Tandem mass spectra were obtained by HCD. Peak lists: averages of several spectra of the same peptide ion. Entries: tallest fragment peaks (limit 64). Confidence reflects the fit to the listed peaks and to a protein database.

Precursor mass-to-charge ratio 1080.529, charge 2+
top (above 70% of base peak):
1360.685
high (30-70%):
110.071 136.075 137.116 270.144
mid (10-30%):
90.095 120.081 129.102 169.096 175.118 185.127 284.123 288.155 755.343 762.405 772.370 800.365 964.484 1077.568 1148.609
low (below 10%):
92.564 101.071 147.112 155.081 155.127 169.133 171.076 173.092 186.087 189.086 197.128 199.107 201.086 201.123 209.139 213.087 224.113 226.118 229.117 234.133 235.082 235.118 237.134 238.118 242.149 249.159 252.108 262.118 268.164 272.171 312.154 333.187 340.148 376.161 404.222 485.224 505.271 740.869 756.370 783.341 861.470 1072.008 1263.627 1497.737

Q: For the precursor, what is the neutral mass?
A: 2159.043 Da = 2 × (m/z − 1.00728).

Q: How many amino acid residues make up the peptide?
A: A total of 21 residues.

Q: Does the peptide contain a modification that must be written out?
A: Nope.

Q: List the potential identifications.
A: STVFNNHPDALCVSGLTAGTR
Confidence: 99%

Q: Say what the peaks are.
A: immonium H (110.071) | immonium F (120.081) | TA-H2O internal (155.081) | b2-H2O (171.076) | TA internal (173.092) | y1 (175.118) | AL internal (185.127) | b2 (189.086) | TV internal (201.123) | PD internal (213.087) | NH-CO internal (224.113) | HP internal (235.118) | NH internal (252.108) | FN internal (262.118) | b3-H2O (270.144) | PDA internal (284.123) | b3 (288.155) | y3 (333.187) | FNN internal (376.161) | y4 (404.222) | y5 (505.271) | y15-NH3 2+ (740.869) | y8 (762.405) | a7 (772.370) | b7-NH3 (783.341) | b7 (800.365) | y9 (861.470) | y10 (964.484) | parent-NH3 2+ (1072.008) | y11 (1077.568) | y12 (1148.609) | y13 (1263.627) | y14 (1360.685) | y15 (1497.737)

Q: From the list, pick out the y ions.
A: y1, y3, y4, y5, y8, y9, y10, y11, y12, y13, y14 and y15.